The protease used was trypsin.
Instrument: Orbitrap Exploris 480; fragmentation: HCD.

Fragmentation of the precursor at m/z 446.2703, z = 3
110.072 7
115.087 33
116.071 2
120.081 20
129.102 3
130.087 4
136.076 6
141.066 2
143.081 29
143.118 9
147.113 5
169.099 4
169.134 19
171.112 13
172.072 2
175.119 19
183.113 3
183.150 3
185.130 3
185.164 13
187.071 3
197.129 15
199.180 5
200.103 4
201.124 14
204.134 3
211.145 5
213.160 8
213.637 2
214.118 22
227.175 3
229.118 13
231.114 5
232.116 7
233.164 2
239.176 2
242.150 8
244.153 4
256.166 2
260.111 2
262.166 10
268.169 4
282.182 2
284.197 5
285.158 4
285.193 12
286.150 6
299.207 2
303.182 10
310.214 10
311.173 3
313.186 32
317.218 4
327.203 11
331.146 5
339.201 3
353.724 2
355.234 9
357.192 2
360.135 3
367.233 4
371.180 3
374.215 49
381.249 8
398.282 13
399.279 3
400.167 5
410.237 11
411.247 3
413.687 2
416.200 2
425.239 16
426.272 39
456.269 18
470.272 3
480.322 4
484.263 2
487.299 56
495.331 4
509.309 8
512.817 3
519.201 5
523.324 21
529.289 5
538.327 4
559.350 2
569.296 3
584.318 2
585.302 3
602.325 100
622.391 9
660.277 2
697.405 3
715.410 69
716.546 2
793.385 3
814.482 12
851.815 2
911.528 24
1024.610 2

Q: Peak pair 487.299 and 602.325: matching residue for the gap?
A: Gap of 115.026 observed, consistent with residue mass 115.027 for aspartate (D).

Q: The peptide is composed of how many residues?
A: Residue count: 13.

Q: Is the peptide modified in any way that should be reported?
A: No, none to report.

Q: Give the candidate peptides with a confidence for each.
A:
- AAAVLPVLDLAQR [0.99]

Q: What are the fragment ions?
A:
ion	m/z
y1	175.119
y3	374.215
y4	487.299
y4++	244.153
y5	602.325
y6	715.410
y7	814.482
y8	911.528
y8++	456.269
y9	1024.610
y9++	512.817
b2	143.081
b3	214.118
b4	313.186
b5	426.272
b6	523.324
b7	622.391
y2-NH3	286.150
y3-NH3	357.192
y4-NH3	470.272
y5-H2O	584.318
y5-NH3	585.302
y6-H2O	697.405
a2	115.087
a4	285.193
a6	495.331
int(AV-CO)	143.118
int(PV-CO)	169.134
int(AV)	171.112
int(LP-CO)	183.150
int(LA)	185.130
int(VL-CO)	185.164
int(PV)	197.129
int(AQ)	200.103
int(LD-CO)	201.124
int(LP)	211.145
int(VL)	213.160
int(LD)	229.118
int(AAV)	242.150
int(AVL)	284.197
int(VLP)	310.214
int(AAVL)	355.234
int(AVLP)	381.249
int(PVLD)	425.239
int(PVLDL)	538.327

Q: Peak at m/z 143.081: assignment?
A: m/z 143.081 corresponds to b2, i.e. the first 2 residues (AA), charge 1+.